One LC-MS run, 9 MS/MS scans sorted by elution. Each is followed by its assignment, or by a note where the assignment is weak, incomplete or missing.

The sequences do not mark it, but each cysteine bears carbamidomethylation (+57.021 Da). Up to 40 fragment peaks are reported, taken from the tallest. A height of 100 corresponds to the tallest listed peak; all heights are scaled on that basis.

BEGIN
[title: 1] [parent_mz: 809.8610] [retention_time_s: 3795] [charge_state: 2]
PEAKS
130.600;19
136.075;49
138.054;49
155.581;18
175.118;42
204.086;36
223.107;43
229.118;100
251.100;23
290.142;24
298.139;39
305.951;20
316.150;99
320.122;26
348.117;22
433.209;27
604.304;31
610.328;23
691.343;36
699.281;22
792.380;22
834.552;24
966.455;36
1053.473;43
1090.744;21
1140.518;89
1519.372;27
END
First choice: no peptide assigned

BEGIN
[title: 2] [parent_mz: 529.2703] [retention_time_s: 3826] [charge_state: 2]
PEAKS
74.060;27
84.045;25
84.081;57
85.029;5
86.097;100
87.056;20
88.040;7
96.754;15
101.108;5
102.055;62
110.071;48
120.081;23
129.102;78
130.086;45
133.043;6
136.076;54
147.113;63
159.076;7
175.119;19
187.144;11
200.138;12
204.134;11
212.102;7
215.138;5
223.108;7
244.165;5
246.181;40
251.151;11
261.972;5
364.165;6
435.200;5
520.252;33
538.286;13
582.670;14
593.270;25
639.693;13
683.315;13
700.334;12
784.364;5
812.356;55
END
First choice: RFTDYEVK
Certainty: favoured
Explained peaks: y1 = 147.113 | y2 = 246.181 | y4 = 538.286 | b4 = 520.252 | b5 = 683.315 | b6 = 812.356 | y1-H2O = 129.102 | y1-NH3 = 130.086 | a6 = 784.364 | immonium T = 74.060 | immonium E-H2O = 84.045 | immonium K-NH3 = 84.081 | immonium D = 88.040 | immonium K = 101.108 | immonium E = 102.055 | immonium F = 120.081 | immonium Y = 136.076

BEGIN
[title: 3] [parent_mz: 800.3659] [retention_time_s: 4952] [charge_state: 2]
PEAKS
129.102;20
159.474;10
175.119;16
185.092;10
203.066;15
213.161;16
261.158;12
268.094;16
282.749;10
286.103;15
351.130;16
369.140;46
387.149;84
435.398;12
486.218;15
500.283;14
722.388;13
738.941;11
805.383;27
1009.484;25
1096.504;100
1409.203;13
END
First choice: DSTTVSGFGQNTSGNK
Certainty: probable
PTMs: none
Chemical formula: C64H102N20O28
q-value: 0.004
Explained peaks: y2 = 261.158 | y8 = 805.383 | y10 = 1009.484 | y11 = 1096.504 | b2 = 203.066 | y1-H2O = 129.102 | b3-H2O = 286.103 | b4-H2O = 387.149 | b5-H2O = 486.218

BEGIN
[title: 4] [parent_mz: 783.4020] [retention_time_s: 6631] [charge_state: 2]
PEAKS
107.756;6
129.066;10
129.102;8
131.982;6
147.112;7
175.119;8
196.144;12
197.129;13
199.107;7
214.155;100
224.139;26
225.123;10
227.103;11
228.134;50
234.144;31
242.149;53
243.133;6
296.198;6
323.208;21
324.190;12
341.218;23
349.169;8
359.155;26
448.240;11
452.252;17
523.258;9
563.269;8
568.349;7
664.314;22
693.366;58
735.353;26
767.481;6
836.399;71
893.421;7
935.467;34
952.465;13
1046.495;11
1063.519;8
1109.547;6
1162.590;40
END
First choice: no peptide assigned

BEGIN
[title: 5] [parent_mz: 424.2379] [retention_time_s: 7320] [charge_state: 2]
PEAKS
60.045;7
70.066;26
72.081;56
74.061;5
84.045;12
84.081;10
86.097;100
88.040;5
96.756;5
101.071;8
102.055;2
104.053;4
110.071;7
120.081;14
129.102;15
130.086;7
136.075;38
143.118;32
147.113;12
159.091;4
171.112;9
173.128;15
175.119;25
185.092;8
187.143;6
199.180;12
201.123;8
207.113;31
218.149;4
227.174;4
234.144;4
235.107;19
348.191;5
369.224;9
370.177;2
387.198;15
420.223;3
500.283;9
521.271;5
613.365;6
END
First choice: AYLLPDR
Certainty: uncertain
Explained peaks: y1 = 175.119 | y3 = 387.198 | y4 = 500.283 | y5 = 613.365 | b2 = 235.107 | b3 = 348.191 | a2 = 207.113 | int LL-CO = 199.180 | int LL = 227.174 | immonium P = 70.066 | immonium L/I = 86.097 | immonium D = 88.040 | immonium Y = 136.075

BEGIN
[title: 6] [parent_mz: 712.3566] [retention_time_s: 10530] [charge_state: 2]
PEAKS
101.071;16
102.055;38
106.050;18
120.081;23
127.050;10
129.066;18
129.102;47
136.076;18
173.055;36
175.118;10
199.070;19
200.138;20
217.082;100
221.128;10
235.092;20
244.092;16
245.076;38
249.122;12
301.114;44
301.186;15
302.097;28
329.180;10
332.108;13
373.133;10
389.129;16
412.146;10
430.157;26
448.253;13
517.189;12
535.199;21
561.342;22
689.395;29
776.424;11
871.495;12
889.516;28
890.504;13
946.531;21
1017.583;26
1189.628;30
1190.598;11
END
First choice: no confident match

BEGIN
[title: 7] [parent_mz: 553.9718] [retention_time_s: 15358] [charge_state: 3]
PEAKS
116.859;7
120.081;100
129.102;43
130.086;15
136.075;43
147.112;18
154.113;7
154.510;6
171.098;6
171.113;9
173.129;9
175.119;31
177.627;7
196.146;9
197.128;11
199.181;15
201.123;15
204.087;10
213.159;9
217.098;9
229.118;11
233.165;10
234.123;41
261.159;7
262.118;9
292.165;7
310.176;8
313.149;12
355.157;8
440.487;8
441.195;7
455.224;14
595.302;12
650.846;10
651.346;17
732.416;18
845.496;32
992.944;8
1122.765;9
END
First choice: no confident match

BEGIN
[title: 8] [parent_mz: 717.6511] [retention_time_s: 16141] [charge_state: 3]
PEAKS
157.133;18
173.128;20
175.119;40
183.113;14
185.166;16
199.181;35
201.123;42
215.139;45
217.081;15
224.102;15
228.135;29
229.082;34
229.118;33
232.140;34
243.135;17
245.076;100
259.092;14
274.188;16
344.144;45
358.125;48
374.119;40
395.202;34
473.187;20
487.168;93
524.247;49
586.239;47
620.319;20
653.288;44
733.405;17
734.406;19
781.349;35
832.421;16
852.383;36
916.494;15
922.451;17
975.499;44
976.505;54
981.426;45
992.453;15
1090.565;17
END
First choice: unidentified

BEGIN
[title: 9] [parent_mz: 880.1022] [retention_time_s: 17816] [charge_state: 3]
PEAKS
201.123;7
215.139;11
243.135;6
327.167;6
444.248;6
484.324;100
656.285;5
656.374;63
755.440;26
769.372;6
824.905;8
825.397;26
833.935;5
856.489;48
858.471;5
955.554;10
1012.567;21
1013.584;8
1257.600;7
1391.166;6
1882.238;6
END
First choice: none found

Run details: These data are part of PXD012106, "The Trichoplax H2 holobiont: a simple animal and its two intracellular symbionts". organism=Trichoplax sp. H2. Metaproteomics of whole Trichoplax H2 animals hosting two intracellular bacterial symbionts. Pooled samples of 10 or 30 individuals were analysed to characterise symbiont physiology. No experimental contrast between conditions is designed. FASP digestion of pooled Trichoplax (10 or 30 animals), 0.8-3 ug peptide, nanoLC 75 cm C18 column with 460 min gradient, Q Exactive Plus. Sample details: material: whole animals. The protein sample was treated with trypsin for digestion. Frag. method: HCD.